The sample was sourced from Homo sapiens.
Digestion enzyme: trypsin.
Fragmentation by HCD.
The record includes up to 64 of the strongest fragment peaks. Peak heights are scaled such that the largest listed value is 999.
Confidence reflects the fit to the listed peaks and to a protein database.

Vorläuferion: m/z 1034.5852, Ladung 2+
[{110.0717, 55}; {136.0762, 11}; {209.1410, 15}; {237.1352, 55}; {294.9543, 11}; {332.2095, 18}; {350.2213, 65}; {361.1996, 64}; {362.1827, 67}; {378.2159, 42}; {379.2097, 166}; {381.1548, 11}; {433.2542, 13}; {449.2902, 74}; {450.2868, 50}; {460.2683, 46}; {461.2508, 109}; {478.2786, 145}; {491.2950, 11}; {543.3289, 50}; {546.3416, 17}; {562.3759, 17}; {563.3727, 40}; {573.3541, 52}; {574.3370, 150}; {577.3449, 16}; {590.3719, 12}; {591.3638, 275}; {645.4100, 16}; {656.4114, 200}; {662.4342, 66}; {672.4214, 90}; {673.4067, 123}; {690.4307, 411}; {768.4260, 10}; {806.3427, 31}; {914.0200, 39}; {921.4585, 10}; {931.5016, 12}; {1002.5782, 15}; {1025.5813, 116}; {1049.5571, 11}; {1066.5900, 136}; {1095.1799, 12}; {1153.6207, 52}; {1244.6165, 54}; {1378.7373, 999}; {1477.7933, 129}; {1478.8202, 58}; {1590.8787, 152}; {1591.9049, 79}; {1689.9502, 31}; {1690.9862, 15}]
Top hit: QLHVLVPQSPPTDLPGLTR
Match confidence: near certain, 99%
Formula: C93H154N26O27 | Calculated mass: 2067.1477 Da | Error: +4.0 ppm | Intensity explained: 89% | Cleavages seen: 9 of 18 | Species: Homo sapiens
Interpreted peaks:
110.0717	Imm-H
209.1410	int HV-28
237.1352	int HV
350.2213	int LHV
361.1996	b3-18
362.1827	b3-17
379.2097	b3
449.2902	int HVLV
450.2868	a4
460.2683	b4-18
461.2508	b4-17
478.2786	b4
543.3289	y5
573.3541	b5-18
574.3370	b5-17
591.3638	b5
656.4114	y6
662.4342	a6
672.4214	b6-18
673.4067	b6-17
690.4307	b6
914.0200	y17^2+
1002.5782	b9
1025.5813	p-18^2+
1049.5571	y10-17
1066.5900	y10
1153.6207	y11
1378.7373	y13
1477.7933	y14
1590.8787	y15
1689.9502	y16